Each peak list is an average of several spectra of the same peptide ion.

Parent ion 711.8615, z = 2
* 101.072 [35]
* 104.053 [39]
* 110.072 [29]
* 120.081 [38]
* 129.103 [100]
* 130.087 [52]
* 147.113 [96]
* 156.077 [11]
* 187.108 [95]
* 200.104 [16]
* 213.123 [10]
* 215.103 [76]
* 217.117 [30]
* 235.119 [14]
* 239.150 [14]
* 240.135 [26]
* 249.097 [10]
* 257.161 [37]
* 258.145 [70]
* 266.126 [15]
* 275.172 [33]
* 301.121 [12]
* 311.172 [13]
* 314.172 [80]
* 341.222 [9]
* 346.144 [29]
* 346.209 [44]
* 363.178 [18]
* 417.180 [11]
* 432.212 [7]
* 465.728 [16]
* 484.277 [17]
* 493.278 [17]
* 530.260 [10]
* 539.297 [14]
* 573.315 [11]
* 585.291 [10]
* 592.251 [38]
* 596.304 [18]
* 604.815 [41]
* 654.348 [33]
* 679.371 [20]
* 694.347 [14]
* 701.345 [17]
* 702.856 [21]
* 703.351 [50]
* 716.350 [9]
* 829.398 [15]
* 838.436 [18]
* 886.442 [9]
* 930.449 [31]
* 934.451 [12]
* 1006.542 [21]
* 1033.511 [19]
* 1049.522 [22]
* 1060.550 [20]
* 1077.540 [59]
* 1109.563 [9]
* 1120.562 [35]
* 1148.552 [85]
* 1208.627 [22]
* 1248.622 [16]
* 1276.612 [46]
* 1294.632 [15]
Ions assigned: [(101.072, "imm Q"), (104.053, "imm M"), (120.081, "imm F"), (129.103, "y1-18"), (130.087, "y1-17"), (147.113, "y1"), (187.108, "a2"), (200.104, "int AQ"), (215.103, "b2"), (257.161, "y2-18"), (258.145, "y2-17"), (275.172, "y2"), (346.144, "b3"), (346.209, "y3"), (417.180, "b4"), (465.728, "b8^2"), (493.278, "y4"), (530.260, "b9-18^2"), (539.297, "y9^2"), (596.304, "y10-17^2"), (604.815, "y10^2"), (654.348, "y11^2"), (701.345, "b6"), (702.856, "parent-18^2"), (703.351, "parent-17^2"), (829.398, "b7"), (930.449, "b8"), (1006.542, "y8"), (1060.550, "y9-17"), (1120.562, "a10"), (1148.552, "b10"), (1208.627, "y10"), (1248.622, "a11"), (1276.612, "b11")]
Peptide call: DVMAQRQTFAQK
Assignment confidence: 0.99
Modified residues: none; Formula: C60H99N19O19S; Monoisotopic mass: 1421.7085 Da; Matched intensity: 69%; Bond coverage: 10 of 11; Source protein: Chaperone protein Skp (skp, P0AEU7); Residues: 86-97; Taxon: Escherichia coli; Residues whose order the peaks leave open: Q5-R6

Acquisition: Source species: Escherichia coli. Method used for fragmentation: HCD.